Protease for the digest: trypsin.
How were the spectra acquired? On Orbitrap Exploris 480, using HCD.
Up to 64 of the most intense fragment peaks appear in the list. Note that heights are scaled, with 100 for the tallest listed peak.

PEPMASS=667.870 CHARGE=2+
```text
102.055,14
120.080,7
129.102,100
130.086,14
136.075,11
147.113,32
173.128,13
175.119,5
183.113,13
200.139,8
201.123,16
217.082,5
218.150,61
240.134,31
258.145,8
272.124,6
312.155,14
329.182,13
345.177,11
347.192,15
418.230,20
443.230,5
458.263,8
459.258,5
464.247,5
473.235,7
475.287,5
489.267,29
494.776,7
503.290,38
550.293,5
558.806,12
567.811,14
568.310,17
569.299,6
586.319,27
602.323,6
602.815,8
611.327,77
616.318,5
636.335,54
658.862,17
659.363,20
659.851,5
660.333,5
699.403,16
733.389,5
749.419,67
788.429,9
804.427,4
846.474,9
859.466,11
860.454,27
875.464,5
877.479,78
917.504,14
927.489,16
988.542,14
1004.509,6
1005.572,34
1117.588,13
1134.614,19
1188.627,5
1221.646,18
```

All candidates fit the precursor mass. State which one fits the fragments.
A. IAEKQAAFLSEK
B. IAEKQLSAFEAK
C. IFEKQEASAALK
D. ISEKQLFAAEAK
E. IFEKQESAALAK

Candidate D. Ion types: b and y; matched: 5 for A, 9 for B, 5 for C, 25 for D and 7 for E.

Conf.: 99%
Fragment matches: {"129.10": "y1-H2O", "877.48": "y8", "611.33": "y11++", "749.42": "y7", "218.15": "y2", "636.34": "y6", "503.29": "y9++", "1005.57": "y9", "147.11": "y1", "240.13": "int EK-H2O", "489.27": "y5", "860.45": "y8-NH3", "586.32": "b5", "659.36": "parent-H2O++ iso1", "418.23": "y4", "1134.61": "y10", "1221.65": "y11", "568.31": "b5-H2O", "658.86": "parent-H2O++", "201.12": "b2", "699.40": "b6", "347.19": "y3", "130.09": "y1-NH3", "312.16": "b3-H2O", "988.54": "b9", "567.81": "y10++", "102.06": "E immonium", "917.50": "b8", "329.18": "y3-H2O", "173.13": "a2", "1117.59": "b10", "183.11": "b2-H2O", "558.81": "y10-H2O++", "859.47": "y8-H2O", "345.18": "int SEK", "846.47": "b7", "602.82": "y11-NH3++", "258.15": "int EK", "458.26": "b4", "200.14": "y2-H2O", "494.78": "b9++", "473.24": "int SEKQ", "120.08": "F immonium", "602.32": "y11-H2O++", "272.12": "int AAE", "569.30": "b5-NH3", "1188.63": "b11", "217.08": "int SE", "459.26": "b8++", "550.29": "b10-H2O++"}